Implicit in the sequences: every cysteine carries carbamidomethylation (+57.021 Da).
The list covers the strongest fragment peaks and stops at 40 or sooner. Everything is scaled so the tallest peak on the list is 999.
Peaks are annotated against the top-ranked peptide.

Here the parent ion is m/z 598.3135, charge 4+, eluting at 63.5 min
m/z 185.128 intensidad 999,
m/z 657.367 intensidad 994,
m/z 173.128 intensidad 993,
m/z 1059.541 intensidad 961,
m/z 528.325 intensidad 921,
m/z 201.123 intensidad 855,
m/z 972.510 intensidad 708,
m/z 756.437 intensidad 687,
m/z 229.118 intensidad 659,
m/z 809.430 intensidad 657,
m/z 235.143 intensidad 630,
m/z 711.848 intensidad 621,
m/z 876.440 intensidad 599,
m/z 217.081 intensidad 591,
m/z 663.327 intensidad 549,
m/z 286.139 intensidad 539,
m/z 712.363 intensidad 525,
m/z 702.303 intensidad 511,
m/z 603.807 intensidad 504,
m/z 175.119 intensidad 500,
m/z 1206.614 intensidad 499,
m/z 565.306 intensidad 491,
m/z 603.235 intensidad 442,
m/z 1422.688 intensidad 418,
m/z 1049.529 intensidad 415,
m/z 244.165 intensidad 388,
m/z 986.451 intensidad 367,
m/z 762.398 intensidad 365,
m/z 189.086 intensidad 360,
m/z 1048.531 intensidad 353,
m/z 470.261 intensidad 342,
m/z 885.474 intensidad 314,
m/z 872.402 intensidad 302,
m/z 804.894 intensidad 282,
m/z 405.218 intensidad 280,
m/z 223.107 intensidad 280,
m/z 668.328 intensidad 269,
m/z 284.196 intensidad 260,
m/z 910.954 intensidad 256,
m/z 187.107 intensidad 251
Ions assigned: {"b2": 185.128, "y6": 657.367, "y10": 1059.541, "y5": 528.325, "int. VE-CO": 201.123, "y9": 972.510, "y7": 756.437, "int. VE": 229.118, "y13^2": 711.848, "int. SE": 217.081, "int. VEG": 286.139, "y11^2": 603.807, "y11": 1206.614, "y13": 1422.688, "y2": 244.165, "int. SE-CO": 189.086, "b5": 470.261, "y8": 885.474, "y15^2": 804.894, "y12^2": 668.328, "b3": 284.196, "int. SV": 187.107}
Proposed peptide: AIVEGLQASVSEFSSEVEGARPK
Confidence: 0.99
Formula: C103H168N28O37; Theoretical neutral mass: 2389.2125 Da; Explained intensity: 59%; Cleavages seen: 14 of 22; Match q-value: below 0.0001; Protein's organism: Phaeodactylum tricornutum
Probably mixed in: DRESDVLGNPFGSVFR, charge 3, m/z 598.97; its peaks: y1 175.119, y5 565.306, b5 603.235, b6 702.303, y7 809.430, b9 986.451

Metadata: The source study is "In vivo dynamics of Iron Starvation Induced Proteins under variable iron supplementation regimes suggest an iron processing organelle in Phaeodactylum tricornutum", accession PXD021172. The sample originates from Phaeodactylum tricornutum. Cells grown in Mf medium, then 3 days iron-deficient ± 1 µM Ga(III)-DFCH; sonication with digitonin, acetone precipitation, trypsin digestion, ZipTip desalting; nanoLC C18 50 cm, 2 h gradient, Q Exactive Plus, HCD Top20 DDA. Conditions of this sample: material: cells. Proteolysis: trypsin. The mass spectrometer was Q Exactive Plus.